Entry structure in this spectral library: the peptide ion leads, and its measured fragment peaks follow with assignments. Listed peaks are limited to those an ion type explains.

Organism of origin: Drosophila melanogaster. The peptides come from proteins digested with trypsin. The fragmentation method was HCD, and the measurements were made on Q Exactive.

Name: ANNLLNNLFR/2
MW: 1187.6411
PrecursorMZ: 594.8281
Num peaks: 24
120.081 14 imm. F
158.092 7 a2
169.061 16 b2-NH3
175.119 24 y1
186.087 56 b2
200.139 18 internal NL-CO
228.134 12 internal NL
229.093 16 internal NN
272.135 6 a3
283.103 17 b3-NH3
300.129 37 b3
305.159 5 y2-NH3
322.187 16 y2
342.177 12 internal NNL
385.216 6 a4
413.213 7 b4
435.271 8 y3
549.314 12 y4
646.327 8 y5-NH3
663.356 75 y5
759.411 10 y6-NH3
776.440 100 y6
889.523 25 y7
1003.568 21 y8
Certainty: 0.99

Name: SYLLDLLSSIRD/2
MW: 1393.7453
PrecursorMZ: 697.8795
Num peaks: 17
136.076 57 imm. Y
173.129 26 internal LS-CO
199.180 24 internal LL-CO
201.123 23 internal LS
223.107 100 a2
227.175 15 internal LL
229.119 13 internal LD
251.102 86 b2
342.201 20 internal LLD
364.187 22 b3
490.261 12 y4
577.294 41 y5
690.376 35 y6
803.457 44 y7
918.486 53 y8
1031.576 50 y9
1144.659 22 y10
Certainty: 0.99

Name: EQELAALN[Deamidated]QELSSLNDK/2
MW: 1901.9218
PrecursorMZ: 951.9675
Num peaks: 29
102.055 24 a1
129.102 17 y1-H2O
147.113 13 y1
201.123 28 internal LS
229.118 34 internal LN[Deamidated]
240.097 100 b2-H2O
241.081 16 b2-NH3
243.133 12 internal EL
258.108 47 b2
262.140 17 y2
300.155 10 internal ALN[Deamidated]
369.140 88 b3-H2O
371.191 13 internal QEL
376.182 24 y3
387.150 33 b3
482.224 36 b4-H2O
486.217 11 internal LN[Deamidated]QE
489.267 13 y4
553.260 23 b5-H2O
576.299 24 y5
663.330 36 y6
776.414 18 y7
905.458 11 y8
1016.491 11 y9-NH3
1033.516 12 y9
1148.542 29 y10
1261.626 24 y11
1332.663 30 y12
1403.702 20 y13
Certainty: 0.99

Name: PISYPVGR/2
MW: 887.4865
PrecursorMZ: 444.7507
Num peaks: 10
136.076 33 imm. Y
175.119 30 y1
183.149 79 a2
211.144 20 b2
298.176 10 b3
411.236 12 y4-NH3
428.262 32 y4
591.326 10 y5
678.357 100 y6
791.446 22 y7
Certainty: 0.99

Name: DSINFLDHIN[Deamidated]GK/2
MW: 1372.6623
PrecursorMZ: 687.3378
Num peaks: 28
110.072 58 imm. H
120.081 54 imm. F
129.102 78 y1-H2O
130.086 27 y1-NH3
147.113 45 y1
173.128 33 internal SI-CO
175.071 42 a2
186.123 25 y2-H2O
201.123 24 internal SI
203.066 50 b2
204.134 82 y2
228.134 47 internal IN
234.123 30 internal NF-CO
251.149 20 internal HI
253.093 27 internal DH
262.118 22 internal NF
298.140 78 b3-H2O
316.150 20 b3
319.161 100 y3
366.177 66 internal LDH
432.245 37 y4
513.245 23 internal FLDH
569.305 52 y5
684.331 42 y6
797.415 53 y7
944.486 43 y8
1041.502 25 y9-NH3
1058.527 56 y9
Certainty: 0.99